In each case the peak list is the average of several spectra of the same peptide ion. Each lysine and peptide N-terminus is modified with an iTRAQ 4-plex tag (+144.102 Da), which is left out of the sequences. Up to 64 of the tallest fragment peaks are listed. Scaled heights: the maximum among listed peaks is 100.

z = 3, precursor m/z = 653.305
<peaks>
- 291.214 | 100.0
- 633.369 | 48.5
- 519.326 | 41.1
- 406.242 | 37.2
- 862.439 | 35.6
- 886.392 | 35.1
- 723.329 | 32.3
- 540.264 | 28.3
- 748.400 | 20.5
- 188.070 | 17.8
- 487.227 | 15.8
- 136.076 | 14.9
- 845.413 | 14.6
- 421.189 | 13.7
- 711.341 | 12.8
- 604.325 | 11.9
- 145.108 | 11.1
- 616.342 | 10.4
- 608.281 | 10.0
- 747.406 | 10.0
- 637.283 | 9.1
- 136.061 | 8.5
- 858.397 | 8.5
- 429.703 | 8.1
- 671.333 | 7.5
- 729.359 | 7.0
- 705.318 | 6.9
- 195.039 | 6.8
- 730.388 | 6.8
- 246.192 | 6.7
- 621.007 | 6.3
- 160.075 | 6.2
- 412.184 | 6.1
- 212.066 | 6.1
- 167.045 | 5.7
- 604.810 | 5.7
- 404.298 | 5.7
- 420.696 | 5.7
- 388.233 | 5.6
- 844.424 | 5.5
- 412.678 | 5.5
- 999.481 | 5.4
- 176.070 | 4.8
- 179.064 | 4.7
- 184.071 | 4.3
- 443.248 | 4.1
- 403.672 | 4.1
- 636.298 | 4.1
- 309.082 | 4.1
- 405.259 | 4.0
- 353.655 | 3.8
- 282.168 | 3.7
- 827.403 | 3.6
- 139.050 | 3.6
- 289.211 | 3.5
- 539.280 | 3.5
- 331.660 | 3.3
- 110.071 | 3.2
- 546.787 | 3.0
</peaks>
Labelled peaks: y1 = 291.214 | y2 = 406.242 | y3 = 519.326 | y4 = 633.369 | y5 = 747.406 | b1 = 282.168 | b4 = 540.264 | y2-H2O = 388.233 | y4-NH3 = 616.342 | y5-NH3 = 730.388 | y6-NH3 = 844.424 | b5-H2O = 636.298 | b5-NH3 = 637.283 | b6-H3PO4 = 723.329 | b7-H3PO4 = 886.392 | b8-H3PO4 = 999.481 | H immonium = 110.071 | Y immonium = 136.076 | cleaved tag = 145.108
Best hit: HSGNNS(ph)YINNNLDK - 98%
Modifications: phosphorylation on S6
Elemental formula: C73[13C]6H125N24[15N]2O30P
Monoisotopic mass: 1956.8935 Da
Explained intensity: 56%
Cleavages seen: 7 of 13

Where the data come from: Biological source: Plasmodium falciparum. Note that fragmentation was by HCD.